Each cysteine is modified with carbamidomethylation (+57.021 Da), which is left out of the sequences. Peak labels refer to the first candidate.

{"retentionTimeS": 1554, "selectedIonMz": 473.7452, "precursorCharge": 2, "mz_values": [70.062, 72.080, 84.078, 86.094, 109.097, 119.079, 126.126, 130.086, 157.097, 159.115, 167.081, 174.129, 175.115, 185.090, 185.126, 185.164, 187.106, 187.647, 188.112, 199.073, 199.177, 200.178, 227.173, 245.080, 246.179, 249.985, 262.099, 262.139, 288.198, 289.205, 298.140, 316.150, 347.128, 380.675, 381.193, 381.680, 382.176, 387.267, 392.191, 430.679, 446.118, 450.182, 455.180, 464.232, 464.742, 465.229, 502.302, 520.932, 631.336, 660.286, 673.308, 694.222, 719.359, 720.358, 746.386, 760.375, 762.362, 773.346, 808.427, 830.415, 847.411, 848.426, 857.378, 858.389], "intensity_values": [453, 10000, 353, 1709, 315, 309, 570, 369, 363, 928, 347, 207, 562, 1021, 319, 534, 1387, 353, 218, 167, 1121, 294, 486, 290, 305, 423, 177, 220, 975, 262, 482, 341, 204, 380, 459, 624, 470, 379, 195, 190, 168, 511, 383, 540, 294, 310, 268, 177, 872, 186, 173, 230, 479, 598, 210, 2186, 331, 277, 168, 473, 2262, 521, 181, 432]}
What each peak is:
72.080,imm V
86.094,imm L/I
159.115,a2
175.115,y1
187.106,b2
288.198,y2
298.140,b3-H2O
316.150,b3
387.267,y3
464.742,precursor-H2O^2+
465.229,precursor-NH3^2+
502.302,y4
631.336,y5
760.375,y6
847.411,y7
ID: VSEEDVIR (confidence 0.99)
Theoretical neutral mass: 945.4767 Da; Mass error: -0.9 ppm; Share of listed intensity explained: 56%; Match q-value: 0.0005; Protein match: mitochondrial processing peptidase (L484_021009, W9QID6); Residues: 437-444; Precursor neutral mass: 945.476 Da; Order not fixed by the main ion series: none

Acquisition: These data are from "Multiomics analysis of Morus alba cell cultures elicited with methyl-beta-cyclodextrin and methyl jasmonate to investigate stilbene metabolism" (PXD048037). The biological material was derived from Morus alba. Sample conditions: material: suspension culture cells; extract: total protein, phenol extraction, tryptic digest; treatment: control (unelicited); time: 72 h. The peptides result from digestion with trypsin. Instrument and fragmentation method: 6550 iFunnel Q-TOF LC/MS, CID.